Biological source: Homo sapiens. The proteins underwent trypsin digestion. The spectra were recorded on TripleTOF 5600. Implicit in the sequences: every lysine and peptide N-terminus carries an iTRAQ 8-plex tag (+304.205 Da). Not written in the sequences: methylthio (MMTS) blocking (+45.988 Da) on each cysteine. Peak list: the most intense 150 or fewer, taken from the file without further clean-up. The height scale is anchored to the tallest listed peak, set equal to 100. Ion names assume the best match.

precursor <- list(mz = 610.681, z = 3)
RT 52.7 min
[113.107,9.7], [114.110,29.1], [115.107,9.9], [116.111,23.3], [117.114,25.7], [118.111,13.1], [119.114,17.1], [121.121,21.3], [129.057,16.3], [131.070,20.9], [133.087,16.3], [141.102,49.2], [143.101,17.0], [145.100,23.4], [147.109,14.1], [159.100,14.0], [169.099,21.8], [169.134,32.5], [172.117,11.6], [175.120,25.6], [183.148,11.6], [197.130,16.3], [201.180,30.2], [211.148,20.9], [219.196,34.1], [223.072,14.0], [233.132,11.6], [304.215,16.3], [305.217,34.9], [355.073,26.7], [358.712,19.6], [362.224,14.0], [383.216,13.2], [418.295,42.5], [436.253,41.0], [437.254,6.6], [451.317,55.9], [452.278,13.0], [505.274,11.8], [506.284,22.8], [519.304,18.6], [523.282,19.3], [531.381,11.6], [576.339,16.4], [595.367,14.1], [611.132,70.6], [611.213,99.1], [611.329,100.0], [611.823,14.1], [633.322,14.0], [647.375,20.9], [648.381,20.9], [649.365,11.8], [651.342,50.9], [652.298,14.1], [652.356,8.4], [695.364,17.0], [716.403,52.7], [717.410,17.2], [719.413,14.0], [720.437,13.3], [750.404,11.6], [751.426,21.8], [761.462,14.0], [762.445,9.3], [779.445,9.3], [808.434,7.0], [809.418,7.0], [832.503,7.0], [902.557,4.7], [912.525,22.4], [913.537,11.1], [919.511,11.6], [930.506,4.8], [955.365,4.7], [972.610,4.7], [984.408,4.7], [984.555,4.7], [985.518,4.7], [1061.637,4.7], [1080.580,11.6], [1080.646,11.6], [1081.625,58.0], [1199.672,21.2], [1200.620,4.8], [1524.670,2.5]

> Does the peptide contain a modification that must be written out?
The answer is no.

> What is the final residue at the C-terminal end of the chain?
Arginine (R)

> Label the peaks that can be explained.
175.120 y1 +R, 506.284 y4 +MSL, 716.403 y6 +PL, 358.712 y6²⁺, 912.525 y8 +PV, 436.253 b1 +M, 523.282 b2 +S, 651.342 b3 +Q, 750.404 b4 +V, 505.274 b2-H2O, 633.322 b3-H2O, 113.107 reporter, 114.110 reporter, 115.107 reporter, 116.111 reporter, 117.114 reporter, 118.111 reporter, 119.114 reporter, 121.121 reporter, 437.254 b1+i, 717.410 y6+i, 913.537 y8+i

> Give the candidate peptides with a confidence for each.
1) MSQVPAPVPLMSLR, high

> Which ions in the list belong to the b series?
b1, b2, b3 and b4.

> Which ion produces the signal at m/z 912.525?
The peak at m/z 912.525 is assigned to y8, which represents the last 8 residues (PVPLMSLR), charge 1+.

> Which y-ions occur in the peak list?
y1, y4, y6 and y8.

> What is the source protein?
Serine/arginine repetitive matrix protein 2 (SRRM2, Q9UQ35), residues 2208 to 2221.